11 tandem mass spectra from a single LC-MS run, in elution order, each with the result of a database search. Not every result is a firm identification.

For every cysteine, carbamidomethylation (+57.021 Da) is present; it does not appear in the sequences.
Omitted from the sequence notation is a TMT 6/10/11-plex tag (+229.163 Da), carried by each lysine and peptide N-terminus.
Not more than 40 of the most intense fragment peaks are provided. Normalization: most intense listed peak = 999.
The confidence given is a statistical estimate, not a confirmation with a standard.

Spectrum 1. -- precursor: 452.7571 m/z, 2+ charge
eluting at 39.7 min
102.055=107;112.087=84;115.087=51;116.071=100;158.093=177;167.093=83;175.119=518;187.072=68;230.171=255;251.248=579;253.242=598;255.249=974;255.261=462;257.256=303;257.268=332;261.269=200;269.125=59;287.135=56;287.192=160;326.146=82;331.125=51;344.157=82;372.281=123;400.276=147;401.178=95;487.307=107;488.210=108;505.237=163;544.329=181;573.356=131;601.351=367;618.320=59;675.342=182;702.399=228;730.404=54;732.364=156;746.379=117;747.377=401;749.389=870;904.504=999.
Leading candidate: GISGGER (confidence 95%)
Modified residues: only the fixed ones | Intensity explained: 40% | Order not fixed by the main ion series: none
Labelled peaks: 175.119 -> y(1) | 505.237 -> y(5) | 618.320 -> y(6) | 287.192 -> b(1) | 400.276 -> b(2) | 487.307 -> b(3) | 544.329 -> b(4) | 601.351 -> b(5) | 158.093 -> y(1)-NH3 | 287.135 -> y(2)-NH3 | 344.157 -> y(3)-NH3 | 401.178 -> y(4)-NH3 | 488.210 -> y(5)-NH3 | 372.281 -> a(2) | 573.356 -> a(5) | 904.504 -> prec | 331.125 -> int. SGGE | 102.055 -> immonium E | 112.087 -> immonium R-NH3 | 230.171 -> tag ion

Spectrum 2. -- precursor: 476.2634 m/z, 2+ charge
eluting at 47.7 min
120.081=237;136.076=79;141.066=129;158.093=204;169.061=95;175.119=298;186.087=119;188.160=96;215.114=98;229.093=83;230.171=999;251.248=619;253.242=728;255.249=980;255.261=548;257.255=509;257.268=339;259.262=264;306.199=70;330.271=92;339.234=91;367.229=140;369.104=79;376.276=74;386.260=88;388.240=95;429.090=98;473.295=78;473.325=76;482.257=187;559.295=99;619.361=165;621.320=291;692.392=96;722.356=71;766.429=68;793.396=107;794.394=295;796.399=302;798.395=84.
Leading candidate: YNGGVGR (confidence 70%)
Labelled peaks: 175.119 -> y(1) | 559.295 -> y(6) | 621.320 -> b(4) | 158.093 -> y(1)-NH3 | 215.114 -> y(2)-NH3 | 136.076 -> immonium Y | 230.171 -> tag ion

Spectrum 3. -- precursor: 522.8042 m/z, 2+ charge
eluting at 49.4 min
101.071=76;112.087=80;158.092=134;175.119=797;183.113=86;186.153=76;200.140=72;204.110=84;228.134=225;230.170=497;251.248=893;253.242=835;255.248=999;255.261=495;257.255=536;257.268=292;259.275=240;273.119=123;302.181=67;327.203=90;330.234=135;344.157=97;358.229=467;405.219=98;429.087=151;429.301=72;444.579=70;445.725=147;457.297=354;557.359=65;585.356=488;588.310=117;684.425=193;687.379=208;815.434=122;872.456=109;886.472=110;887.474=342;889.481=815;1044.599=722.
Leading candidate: QVQVADR (confidence 85%)
Modified residues: only the fixed ones | Intensity explained: 41% | Order not fixed by the main ion series: A5-D6
Labelled peaks: 175.119 -> y(1) | 588.310 -> y(5) | 687.379 -> y(6) | 358.229 -> b(1) | 457.297 -> b(2) | 585.356 -> b(3) | 684.425 -> b(4) | 158.092 -> y(1)-NH3 | 273.119 -> y(2)-NH3 | 344.157 -> y(3)-NH3 | 330.234 -> a(1) | 429.301 -> a(2) | 557.359 -> a(3) | 1044.599 -> prec | 327.203 -> int. VQV | 101.071 -> immonium Q | 112.087 -> immonium R-NH3 | 230.170 -> tag ion

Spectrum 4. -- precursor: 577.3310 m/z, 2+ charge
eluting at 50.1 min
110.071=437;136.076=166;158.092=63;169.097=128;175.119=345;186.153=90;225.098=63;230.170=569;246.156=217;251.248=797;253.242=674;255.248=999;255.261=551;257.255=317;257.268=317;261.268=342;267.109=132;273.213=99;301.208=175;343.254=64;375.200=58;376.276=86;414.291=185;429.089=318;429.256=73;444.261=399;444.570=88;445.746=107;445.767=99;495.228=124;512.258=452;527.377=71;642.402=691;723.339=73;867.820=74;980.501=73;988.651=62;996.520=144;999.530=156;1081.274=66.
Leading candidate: AIIDHEAR (confidence 95%)
Modified residues: only the fixed ones | Intensity explained: 37% | Order not fixed by the main ion series: none
Labelled peaks: 175.119 -> y(1) | 246.156 -> y(2) | 375.200 -> y(3) | 512.258 -> y(4) | 301.208 -> b(1) | 414.291 -> b(2) | 527.377 -> b(3) | 642.402 -> b(4) | 158.092 -> y(1)-NH3 | 495.228 -> y(4)-NH3 | 723.339 -> y(6)-NH3 | 445.746 -> b(6)-H2O++ | 273.213 -> a(1) | 110.071 -> immonium H | 230.170 -> tag ion

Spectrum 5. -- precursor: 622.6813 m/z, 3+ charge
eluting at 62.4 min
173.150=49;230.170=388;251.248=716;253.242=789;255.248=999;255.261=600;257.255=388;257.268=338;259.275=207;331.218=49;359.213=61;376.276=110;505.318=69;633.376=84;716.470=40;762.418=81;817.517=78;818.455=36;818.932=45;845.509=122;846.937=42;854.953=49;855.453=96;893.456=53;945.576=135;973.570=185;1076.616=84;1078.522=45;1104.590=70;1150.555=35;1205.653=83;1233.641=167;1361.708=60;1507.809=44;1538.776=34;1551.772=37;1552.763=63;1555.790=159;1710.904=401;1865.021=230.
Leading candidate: EKEQMEQEK (confidence 99%)
Modified residues: only the fixed ones | Intensity explained: 25% | Order not fixed by the main ion series: none
Labelled peaks: 376.276 -> y(1) | 505.318 -> y(2) | 633.376 -> y(3) | 762.418 -> y(4) | 893.456 -> y(5) | 1150.555 -> y(7) | 1507.809 -> y(8) | 359.213 -> b(1) | 716.470 -> b(2) | 845.509 -> b(3) | 973.570 -> b(4) | 1233.641 -> b(6) | 1361.708 -> b(7) | 331.218 -> a(1) | 817.517 -> a(3) | 945.576 -> a(4) | 1205.653 -> a(6) | 230.170 -> tag ion

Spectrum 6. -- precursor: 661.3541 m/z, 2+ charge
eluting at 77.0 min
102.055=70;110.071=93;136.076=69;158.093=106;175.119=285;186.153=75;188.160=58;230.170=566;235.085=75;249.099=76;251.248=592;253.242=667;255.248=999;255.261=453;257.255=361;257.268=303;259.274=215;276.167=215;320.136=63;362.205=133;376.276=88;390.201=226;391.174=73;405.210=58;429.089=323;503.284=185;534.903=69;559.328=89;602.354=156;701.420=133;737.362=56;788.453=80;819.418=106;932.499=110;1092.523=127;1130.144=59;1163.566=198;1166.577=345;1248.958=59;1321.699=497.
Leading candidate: CIVVSEETR (confidence 99%)
Modified residues: only the fixed ones | Intensity explained: 34% | Order not fixed by the main ion series: none
Labelled peaks: 175.119 -> y(1) | 276.167 -> y(2) | 405.210 -> y(3) | 819.418 -> y(7) | 932.499 -> y(8) | 390.201 -> b(1) | 503.284 -> b(2) | 602.354 -> b(3) | 701.420 -> b(4) | 788.453 -> b(5) | 158.093 -> y(1)-NH3 | 362.205 -> a(1) | 1321.699 -> prec | 102.055 -> immonium E | 230.170 -> tag ion

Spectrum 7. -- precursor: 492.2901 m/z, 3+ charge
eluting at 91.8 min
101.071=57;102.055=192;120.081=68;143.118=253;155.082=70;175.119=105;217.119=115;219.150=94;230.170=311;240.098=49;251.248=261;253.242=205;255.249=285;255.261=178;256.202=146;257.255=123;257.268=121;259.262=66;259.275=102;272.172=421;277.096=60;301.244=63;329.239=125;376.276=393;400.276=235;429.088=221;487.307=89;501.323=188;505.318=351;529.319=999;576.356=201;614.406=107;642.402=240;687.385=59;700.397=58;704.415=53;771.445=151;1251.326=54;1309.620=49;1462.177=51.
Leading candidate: VAEIEQAEK (confidence 99%)
Modified residues: only the fixed ones | Intensity explained: 55% | Order not fixed by the main ion series: none
Labelled peaks: 376.276 -> y(1) | 505.318 -> y(2) | 576.356 -> y(3) | 704.415 -> y(4) | 329.239 -> b(1) | 400.276 -> b(2) | 529.319 -> b(3) | 642.402 -> b(4) | 771.445 -> b(5) | 487.307 -> y(2)-H2O | 687.385 -> y(4)-NH3 | 301.244 -> a(1) | 501.323 -> a(3) | 614.406 -> a(4) | 101.071 -> immonium Q | 102.055 -> immonium E | 230.170 -> tag ion

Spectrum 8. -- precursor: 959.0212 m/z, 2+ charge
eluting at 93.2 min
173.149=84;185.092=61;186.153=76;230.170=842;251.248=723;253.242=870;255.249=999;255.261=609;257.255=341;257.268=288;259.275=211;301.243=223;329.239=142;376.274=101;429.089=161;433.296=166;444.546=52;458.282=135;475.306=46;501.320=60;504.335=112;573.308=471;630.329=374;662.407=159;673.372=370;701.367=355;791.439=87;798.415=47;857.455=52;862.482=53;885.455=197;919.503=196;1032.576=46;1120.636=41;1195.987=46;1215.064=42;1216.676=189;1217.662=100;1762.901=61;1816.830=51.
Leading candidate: VEDGAPSIGAEGTAGK (confidence 99%)
Modified residues: only the fixed ones | Intensity explained: 47% | Order not fixed by the main ion series: G12-T13
Labelled peaks: 376.274 -> y(1) | 433.296 -> y(2) | 504.335 -> y(3) | 662.407 -> y(5) | 791.439 -> y(6) | 862.482 -> y(7) | 919.503 -> y(8) | 1032.576 -> y(9) | 1216.676 -> y(11) | 329.239 -> b(1) | 458.282 -> b(2) | 573.308 -> b(3) | 630.329 -> b(4) | 701.367 -> b(5) | 798.415 -> b(6) | 885.455 -> b(7) | 301.243 -> a(1) | 673.372 -> a(5) | 857.455 -> a(7) | 230.170 -> tag ion

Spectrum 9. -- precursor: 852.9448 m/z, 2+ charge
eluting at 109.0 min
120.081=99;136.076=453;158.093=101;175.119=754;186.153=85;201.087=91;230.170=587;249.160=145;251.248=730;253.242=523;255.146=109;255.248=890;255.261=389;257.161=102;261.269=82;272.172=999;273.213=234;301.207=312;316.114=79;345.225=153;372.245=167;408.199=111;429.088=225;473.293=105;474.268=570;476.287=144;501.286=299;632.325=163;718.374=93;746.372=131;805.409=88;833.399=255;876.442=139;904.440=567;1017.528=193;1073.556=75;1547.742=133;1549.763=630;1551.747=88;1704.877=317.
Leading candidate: ATEMNGALVDEAVR (confidence 99%)
Modified residues: only the fixed ones | Intensity explained: 39% | Order not fixed by the main ion series: T2-G6, V9-D10, A12-V13
Labelled peaks: 175.119 -> y(1) | 345.225 -> y(3) | 474.268 -> y(4) | 301.207 -> b(1) | 833.399 -> b(6) | 904.440 -> b(7) | 1017.528 -> b(8) | 158.093 -> y(1)-NH3 | 257.161 -> y(2)-NH3 | 273.213 -> a(1) | 805.409 -> a(6) | 876.442 -> a(7) | 1704.877 -> prec | 316.114 -> int. DEA | 230.170 -> tag ion

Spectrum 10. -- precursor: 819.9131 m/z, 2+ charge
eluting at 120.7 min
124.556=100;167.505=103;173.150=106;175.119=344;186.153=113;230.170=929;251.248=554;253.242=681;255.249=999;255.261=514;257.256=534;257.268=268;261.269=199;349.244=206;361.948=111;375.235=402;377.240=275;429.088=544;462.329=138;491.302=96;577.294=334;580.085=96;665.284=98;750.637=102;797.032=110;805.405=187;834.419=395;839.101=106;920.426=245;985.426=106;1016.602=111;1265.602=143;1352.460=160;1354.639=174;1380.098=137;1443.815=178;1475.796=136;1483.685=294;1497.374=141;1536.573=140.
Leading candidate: FLGGDDLDSDTVR (confidence 90%)
Modified residues: only the fixed ones | Intensity explained: 33% | Order not fixed by the main ion series: L2-D5, L7-D8, S9-D10, T11-V12
Labelled peaks: 175.119 -> y(1) | 375.235 -> y(3) | 577.294 -> y(5) | 805.405 -> y(7) | 920.426 -> y(8) | 377.240 -> b(1) | 834.419 -> b(6) | 349.244 -> a(1) | 462.329 -> a(2) | 230.170 -> tag ion

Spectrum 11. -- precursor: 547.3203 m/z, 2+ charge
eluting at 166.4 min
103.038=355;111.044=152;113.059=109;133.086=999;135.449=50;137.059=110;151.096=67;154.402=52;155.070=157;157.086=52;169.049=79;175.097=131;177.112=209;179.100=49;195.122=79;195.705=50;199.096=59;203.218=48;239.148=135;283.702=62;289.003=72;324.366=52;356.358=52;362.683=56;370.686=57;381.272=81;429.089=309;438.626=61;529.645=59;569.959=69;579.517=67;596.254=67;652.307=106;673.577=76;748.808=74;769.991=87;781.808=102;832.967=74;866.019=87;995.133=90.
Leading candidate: no reliable match

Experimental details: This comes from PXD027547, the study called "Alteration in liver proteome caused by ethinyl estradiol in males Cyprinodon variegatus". Source organism: Cyprinodon variegatus. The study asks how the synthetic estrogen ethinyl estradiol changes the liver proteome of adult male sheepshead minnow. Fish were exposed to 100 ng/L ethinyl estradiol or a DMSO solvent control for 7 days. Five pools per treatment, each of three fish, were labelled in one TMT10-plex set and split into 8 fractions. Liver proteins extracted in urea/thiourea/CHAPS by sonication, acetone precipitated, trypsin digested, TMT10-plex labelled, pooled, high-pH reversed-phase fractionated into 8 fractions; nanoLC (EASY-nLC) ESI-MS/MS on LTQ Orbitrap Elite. Recorded for this sample: run type: fraction series; material: liver; sex: male; TMT mix: 5 ethinyl estradiol 100 ng/L pools and 5 solvent control (DMSO) pools; time: 7 days exposure. The protease used was trypsin. Which instrument? LTQ Orbitrap Elite.